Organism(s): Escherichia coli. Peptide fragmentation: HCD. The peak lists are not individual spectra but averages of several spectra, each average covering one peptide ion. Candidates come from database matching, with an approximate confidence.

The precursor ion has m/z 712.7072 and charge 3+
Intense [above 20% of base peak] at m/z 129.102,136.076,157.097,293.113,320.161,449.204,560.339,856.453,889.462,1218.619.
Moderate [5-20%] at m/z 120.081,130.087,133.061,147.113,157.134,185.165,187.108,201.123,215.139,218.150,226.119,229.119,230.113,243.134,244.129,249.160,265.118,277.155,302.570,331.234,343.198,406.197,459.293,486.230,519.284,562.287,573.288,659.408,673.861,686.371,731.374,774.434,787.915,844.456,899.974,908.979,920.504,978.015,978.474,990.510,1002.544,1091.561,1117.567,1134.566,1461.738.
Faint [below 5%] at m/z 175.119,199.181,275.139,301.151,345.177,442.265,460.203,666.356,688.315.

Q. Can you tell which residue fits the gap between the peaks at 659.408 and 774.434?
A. The distance between the peaks is 115.026, which fits the residue mass of aspartate (D), 115.027.

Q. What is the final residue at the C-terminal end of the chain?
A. K, lysine.

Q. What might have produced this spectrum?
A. [+43.0058]-IYELLDKTDIDDVTQLAK - 99%

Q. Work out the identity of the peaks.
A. 129.102 -> a1 | 136.076 -> imm(Y) | 293.113 -> int YE | 889.462 -> y8 | 157.097 -> b1 | 449.204 -> b3 | 560.339 -> y5 | 320.161 -> b2 | 1218.619 -> y11 | 406.197 -> int YEL | 218.150 -> y2 | 774.434 -> y7 | 1134.566 -> b9 | 1117.567 -> y10 | 244.129 -> int DK | 147.113 -> y1 | 331.234 -> y3 | 659.408 -> y6 | 908.979 -> y16++ | 990.510 -> y17++ | 844.456 -> y15++ | 265.118 -> int YE-CO | 787.915 -> y14++ | 230.113 -> int TQ | 562.287 -> b4 | 1002.544 -> y9 | 731.374 -> y13++ | 201.123 -> y2-NH3 | 673.861 -> y12++ | 130.087 -> y1-NH3 | 243.134 -> int EL | 459.293 -> y4 | 215.139 -> int EL-CO | 899.974 -> y16-H2O++ | 1461.738 -> y13 | 343.198 -> int TQL | 229.119 -> int LD | 519.284 -> int YELL | 460.203 -> int DKTD | 442.265 -> y4-NH3 | 345.177 -> int DKT

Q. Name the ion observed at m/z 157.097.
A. Ion b1 is the peak at m/z 157.097: the first residue (I), charge 1+.

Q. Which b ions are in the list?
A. b1, b2, b3, b4 and b9.